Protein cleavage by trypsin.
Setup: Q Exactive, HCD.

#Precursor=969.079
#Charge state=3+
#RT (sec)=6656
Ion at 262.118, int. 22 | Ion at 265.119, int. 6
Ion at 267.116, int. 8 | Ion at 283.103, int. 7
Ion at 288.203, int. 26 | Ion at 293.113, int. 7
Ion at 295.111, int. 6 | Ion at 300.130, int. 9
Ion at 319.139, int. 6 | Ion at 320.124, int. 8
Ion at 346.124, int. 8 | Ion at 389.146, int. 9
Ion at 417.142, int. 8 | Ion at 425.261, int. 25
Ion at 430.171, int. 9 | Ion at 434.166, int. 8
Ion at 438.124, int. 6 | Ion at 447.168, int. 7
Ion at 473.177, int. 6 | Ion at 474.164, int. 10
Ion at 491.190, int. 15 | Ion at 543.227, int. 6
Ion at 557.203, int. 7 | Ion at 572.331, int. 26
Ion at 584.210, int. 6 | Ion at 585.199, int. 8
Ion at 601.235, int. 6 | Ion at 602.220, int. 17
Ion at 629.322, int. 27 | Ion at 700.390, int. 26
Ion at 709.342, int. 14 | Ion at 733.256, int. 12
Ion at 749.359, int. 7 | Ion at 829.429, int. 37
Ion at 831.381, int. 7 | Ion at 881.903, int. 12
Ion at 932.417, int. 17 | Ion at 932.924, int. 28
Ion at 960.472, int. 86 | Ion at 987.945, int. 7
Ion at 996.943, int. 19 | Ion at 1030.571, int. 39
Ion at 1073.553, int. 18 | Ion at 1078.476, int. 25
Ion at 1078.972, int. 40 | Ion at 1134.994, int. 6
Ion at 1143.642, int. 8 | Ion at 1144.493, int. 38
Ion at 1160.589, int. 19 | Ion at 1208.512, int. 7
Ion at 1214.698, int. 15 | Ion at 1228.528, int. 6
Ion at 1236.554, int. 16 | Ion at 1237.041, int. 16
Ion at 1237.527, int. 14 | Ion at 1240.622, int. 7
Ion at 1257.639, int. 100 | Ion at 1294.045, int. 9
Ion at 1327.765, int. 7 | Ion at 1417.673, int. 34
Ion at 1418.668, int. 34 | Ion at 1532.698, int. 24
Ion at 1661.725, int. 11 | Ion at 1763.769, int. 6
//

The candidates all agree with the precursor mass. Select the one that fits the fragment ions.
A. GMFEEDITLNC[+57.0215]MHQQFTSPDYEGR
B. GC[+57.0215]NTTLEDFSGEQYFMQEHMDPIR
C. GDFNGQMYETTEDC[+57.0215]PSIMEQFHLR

C, GDFNGQMYETTEDC[+57.0215]PSIMEQFHLR. Matched b and y ions by option: 0 for A, 2 for B and 22 for C.

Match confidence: 99%
Fragment annotation:
- FN internal, 262.118
- YE-CO internal, 265.119
- MY-CO internal, 267.116
- y2, 288.203
- YE internal, 293.113
- MY internal, 295.111
- NGQ internal, 300.130
- FNG internal, 319.139
- b3, 320.124
- TED internal, 346.124
- MEQ internal, 389.146
- b4-NH3, 417.142
- y3, 425.261
- b4, 434.166
- TTED internal, 447.168
- b5-H2O, 473.177
- b5-NH3, 474.164
- b5, 491.190
- y4, 572.331
- b6-H2O, 601.235
- b6-NH3, 602.220
- y10++, 629.322
- y5, 700.390
- y11++, 709.342
- b7-NH3, 733.256
- y6, 829.429
- y13++, 831.381
- y14++, 881.903
- y15++, 932.417
- y15++ isotope, 932.924
- y7, 960.472
- y16-H2O++, 987.945
- y16++, 996.943
- y8, 1073.553
- y17++, 1078.476
- y17++ isotope, 1078.972
- y18-H2O++, 1134.994
- y9, 1160.589
- y10-NH3, 1240.622
- y10, 1257.639
- y11, 1417.673
- y11 isotope, 1418.668
- y12, 1532.698
- y13, 1661.725